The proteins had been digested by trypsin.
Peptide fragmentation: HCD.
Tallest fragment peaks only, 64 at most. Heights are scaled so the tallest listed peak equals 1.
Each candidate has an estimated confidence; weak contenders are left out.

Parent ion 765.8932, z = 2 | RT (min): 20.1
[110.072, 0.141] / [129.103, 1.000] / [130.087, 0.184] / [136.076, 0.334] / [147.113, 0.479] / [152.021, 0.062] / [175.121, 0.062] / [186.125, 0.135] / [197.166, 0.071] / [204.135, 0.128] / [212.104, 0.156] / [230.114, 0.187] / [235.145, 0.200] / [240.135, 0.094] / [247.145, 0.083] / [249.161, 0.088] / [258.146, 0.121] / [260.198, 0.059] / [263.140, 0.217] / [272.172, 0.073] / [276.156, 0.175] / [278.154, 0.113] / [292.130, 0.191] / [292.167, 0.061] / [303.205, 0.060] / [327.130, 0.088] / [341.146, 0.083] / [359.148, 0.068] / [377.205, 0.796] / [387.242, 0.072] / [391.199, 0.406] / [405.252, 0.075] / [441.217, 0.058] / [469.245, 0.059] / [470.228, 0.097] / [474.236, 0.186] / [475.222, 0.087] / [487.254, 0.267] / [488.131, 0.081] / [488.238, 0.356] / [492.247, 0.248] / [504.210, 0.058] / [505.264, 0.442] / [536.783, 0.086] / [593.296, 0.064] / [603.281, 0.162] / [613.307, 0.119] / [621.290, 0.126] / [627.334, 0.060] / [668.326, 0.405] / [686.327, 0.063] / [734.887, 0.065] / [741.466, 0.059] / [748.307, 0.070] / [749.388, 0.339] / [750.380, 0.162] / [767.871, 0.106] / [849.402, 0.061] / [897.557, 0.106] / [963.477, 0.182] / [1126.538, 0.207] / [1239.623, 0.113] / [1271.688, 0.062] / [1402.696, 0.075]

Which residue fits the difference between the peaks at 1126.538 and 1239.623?
The residue matching the gap of 113.085 is leucine or isoleucine (L/I), residue mass 113.084.

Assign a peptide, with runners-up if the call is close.
KYIYGGHVATYMK (0.99)

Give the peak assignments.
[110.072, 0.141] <immonium H> / [129.103, 1.000] <y1-H2O> / [130.087, 0.184] <y1-NH3> / [136.076, 0.334] <immonium Y> / [147.113, 0.479] <y1> / [152.021, 0.062] <unassigned> / [175.121, 0.062] <unassigned> / [186.125, 0.135] <unassigned> / [197.166, 0.071] <unassigned> / [204.135, 0.128] <unassigned> / [212.104, 0.156] <unassigned> / [230.114, 0.187] <unassigned> / [235.145, 0.200] <unassigned> / [240.135, 0.094] <unassigned> / [247.145, 0.083] <unassigned> / [249.161, 0.088] <unassigned> / [258.146, 0.121] <unassigned> / [260.198, 0.059] <unassigned> / [263.140, 0.217] <unassigned> / [272.172, 0.073] <unassigned> / [276.156, 0.175] <unassigned> / [278.154, 0.113] <y2> / [292.130, 0.191] <unassigned> / [292.167, 0.061] <b2> / [303.205, 0.060] <unassigned> / [327.130, 0.088] <unassigned> / [341.146, 0.083] <unassigned> / [359.148, 0.068] <unassigned> / [377.205, 0.796] <unassigned> / [387.242, 0.072] <b3-H2O> / [391.199, 0.406] <internal-IYGG> / [405.252, 0.075] <b3> / [441.217, 0.058] <y3> / [469.245, 0.059] <unassigned> / [470.228, 0.097] <unassigned> / [474.236, 0.186] <unassigned> / [475.222, 0.087] <unassigned> / [487.254, 0.267] <unassigned> / [488.131, 0.081] <unassigned> / [488.238, 0.356] <unassigned> / [492.247, 0.248] <unassigned> / [504.210, 0.058] <unassigned> / [505.264, 0.442] <unassigned> / [536.783, 0.086] <b10-H2O²⁺> / [593.296, 0.064] <unassigned> / [603.281, 0.162] <unassigned> / [613.307, 0.119] <y5> / [621.290, 0.126] <unassigned> / [627.334, 0.060] <unassigned> / [668.326, 0.405] <unassigned> / [686.327, 0.063] <unassigned> / [734.887, 0.065] <unassigned> / [741.466, 0.059] <unassigned> / [748.307, 0.070] <unassigned> / [749.388, 0.339] <unassigned> / [750.380, 0.162] <unassigned> / [767.871, 0.106] <unassigned> / [849.402, 0.061] <unassigned> / [897.557, 0.106] <unassigned> / [963.477, 0.182] <y9> / [1126.538, 0.207] <y10> / [1239.623, 0.113] <y11> / [1271.688, 0.062] <unassigned> / [1402.696, 0.075] <y12>

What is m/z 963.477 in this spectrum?
Ion y9 is the peak at m/z 963.477: the last 9 residues (GGHVATYMK), charge 1+.

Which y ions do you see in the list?
y1, y2, y3, y5, y9, y10, y11 and y12.

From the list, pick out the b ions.
b2 and b3.

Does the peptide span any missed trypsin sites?
Missed after K1; count 1.